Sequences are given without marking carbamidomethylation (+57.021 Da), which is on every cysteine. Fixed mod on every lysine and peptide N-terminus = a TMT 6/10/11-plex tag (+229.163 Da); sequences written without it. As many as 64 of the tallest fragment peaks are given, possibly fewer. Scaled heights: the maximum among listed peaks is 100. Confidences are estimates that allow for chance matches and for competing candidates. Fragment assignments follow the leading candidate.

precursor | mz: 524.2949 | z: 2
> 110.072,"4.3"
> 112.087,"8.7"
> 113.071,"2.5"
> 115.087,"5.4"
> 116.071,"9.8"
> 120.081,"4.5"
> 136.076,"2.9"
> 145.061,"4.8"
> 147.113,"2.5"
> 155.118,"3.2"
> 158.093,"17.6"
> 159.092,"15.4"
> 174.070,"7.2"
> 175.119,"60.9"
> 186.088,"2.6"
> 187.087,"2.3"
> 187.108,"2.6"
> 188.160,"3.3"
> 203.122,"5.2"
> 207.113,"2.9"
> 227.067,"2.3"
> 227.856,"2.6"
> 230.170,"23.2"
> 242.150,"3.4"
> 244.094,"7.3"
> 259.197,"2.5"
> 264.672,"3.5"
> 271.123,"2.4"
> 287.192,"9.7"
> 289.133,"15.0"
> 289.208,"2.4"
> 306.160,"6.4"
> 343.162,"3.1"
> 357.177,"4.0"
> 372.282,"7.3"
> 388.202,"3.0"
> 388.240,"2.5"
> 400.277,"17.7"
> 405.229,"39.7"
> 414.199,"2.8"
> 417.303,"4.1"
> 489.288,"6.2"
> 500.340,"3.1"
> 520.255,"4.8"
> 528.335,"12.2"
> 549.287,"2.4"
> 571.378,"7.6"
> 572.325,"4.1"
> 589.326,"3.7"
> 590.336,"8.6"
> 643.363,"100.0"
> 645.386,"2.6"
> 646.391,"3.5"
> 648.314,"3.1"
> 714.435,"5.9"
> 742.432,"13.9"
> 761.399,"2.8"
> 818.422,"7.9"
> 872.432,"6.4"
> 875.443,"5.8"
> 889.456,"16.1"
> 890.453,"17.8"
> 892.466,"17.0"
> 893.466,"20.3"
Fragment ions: y1 +R at 175.119, y2 +M at 306.160, y3 +V at 405.229, y4 +D at 520.255, y5 +Q at 648.314, y6 +L at 761.399, b1 +G at 287.192, b2 +L at 400.277, b3 +Q at 528.335, b4 +D at 643.363, b5 +V at 742.432, y1-NH3 at 158.093, y2-NH3 at 289.133, y3-NH3 at 388.202, a1 at 259.197, a2 at 372.282, a3 at 500.340, a5 at 714.435, internal LQ at 242.150, internal QD at 244.094, internal QDV at 343.162, internal LQD at 357.177, immonium R-NH3 at 112.087, intact tag at 230.170
Top hit: GLQDVMR
Match confidence: confident
Modifications: only the fixed ones
Chemical formula: C41[13C]4H79N12[15N]O13S
Share of listed intensity explained: 62%
Bonds covered: 6 of 6
Species: Drosophila melanogaster
Precursor neutral mass: 1046.575 Da

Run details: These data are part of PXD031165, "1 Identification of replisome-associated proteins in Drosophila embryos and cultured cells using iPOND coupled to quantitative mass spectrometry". Species of origin: Drosophila melanogaster. The sample: extract: iPOND streptavidin pull-down of EdU-labelled nascent chromatin; multiplexed conditions: EdU pulse and thymidine chase replicates. Enzymatic digestion was performed using trypsin. Method used for fragmentation: HCD.